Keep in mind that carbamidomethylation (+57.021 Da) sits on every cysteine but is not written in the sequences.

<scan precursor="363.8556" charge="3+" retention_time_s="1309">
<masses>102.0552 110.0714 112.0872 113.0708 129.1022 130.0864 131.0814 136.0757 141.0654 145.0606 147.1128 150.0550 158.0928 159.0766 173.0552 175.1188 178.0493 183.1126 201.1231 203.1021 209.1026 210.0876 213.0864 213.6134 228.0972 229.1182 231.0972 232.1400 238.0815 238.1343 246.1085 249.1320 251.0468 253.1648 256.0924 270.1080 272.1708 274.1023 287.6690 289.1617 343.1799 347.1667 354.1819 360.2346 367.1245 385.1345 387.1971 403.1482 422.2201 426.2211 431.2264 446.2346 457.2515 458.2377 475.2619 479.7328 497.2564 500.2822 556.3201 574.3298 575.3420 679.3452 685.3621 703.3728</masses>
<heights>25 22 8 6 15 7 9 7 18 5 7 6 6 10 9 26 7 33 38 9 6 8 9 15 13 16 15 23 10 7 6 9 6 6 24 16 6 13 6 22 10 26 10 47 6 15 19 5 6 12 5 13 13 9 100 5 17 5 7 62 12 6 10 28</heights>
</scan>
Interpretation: LDGTEVN[Deamidated]GRK (prob. 0.99)
Formula: C44H76N14O18
Intensity explained: 48%
Backbone bonds with an ion: 6 of 9
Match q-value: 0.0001
Source protein: Serine/arginine-rich splicing factor 4 (SRSF4, Q08170)
Location: 160-169
Protein's organism: Homo sapiens
Stretches of unproven order: L1-D2, G3-T4, G8-R9
Explained peaks: 102.0552 -> imm(E) | 112.0872 -> imm(R-NH3) | 129.1022 -> y1-H2O | 130.0864 -> y1-NH3 | 147.1128 -> y1 | 201.1231 -> a2 | 229.1182 -> b2 | 238.1343 -> y4 2+ | 256.0924 -> internal-DGT-H2O | 274.1023 -> internal-DGT | 287.6690 -> y5 2+ | 360.2346 -> y3 | 403.1482 -> internal-DGTE | 422.2201 -> y8-H2O 2+ | 431.2264 -> y8 2+ | 457.2515 -> y4-H2O | 458.2377 -> y4-NH3 | 475.2619 -> y4 | 479.7328 -> y9-H2O 2+ | 574.3298 -> y5 | 685.3621 -> y6-H2O | 703.3728 -> y6

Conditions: The sample material stems from Homo sapiens. Androgen-sensitive VCaP prostate cancer cells were stimulated with the synthetic androgen R1881 and treated with the AR antagonist darolutamide, and profiled by label-free proteomics at two time points. The study compares protein responses with transcript responses to androgen stimulation and AR inhibition. Conditions of this sample: strain: VCaP; material: prostate cancer cell line. Proteins were cut into peptides with trypsin. Tandem mass spectra were obtained on Q Exactive Plus by means of HCD fragmentation.